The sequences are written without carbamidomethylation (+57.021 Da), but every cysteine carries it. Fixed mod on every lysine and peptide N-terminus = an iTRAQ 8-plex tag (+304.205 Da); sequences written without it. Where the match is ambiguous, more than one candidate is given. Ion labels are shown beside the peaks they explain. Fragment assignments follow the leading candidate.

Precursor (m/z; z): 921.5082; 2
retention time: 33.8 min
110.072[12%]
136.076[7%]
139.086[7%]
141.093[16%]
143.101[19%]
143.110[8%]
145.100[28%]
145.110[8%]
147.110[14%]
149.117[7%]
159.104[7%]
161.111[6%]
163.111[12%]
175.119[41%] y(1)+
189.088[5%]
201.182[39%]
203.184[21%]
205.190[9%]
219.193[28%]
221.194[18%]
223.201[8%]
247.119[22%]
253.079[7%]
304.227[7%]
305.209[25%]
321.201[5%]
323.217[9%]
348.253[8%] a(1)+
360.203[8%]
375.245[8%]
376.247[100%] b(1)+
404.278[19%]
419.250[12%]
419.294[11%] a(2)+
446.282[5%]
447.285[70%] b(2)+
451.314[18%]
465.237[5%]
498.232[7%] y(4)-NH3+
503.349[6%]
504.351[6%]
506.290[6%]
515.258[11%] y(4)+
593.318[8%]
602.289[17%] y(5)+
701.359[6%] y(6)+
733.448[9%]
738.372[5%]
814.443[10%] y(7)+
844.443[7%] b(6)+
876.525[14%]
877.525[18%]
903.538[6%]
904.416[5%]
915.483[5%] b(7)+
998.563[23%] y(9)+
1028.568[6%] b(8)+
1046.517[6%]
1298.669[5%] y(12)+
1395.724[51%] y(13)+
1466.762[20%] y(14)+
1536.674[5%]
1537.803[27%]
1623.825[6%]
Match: AAPGQN[Deamidated]AILVSPQDR
Match confidence: 90%
Runners-up: AAPGQ[Deamidated]NAILVSPQDR [5%]
The doubt is over which residue is modified.
Mods: deamidation on N6 | Monoisotopic mass: 1840.9950 Da | Error: +3.7 ppm | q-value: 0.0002 | Measured neutral mass: 1841.002 Da

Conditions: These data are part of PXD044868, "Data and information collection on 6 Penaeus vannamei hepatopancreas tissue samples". Sample origin: Penaeus vannamei. Recorded for this sample: material: hepatopancreas; treatment: white spot syndrome virus infection; time: 12 h post infection. Proteolytic enzyme: trypsin. Source instrument: Q Exactive HF.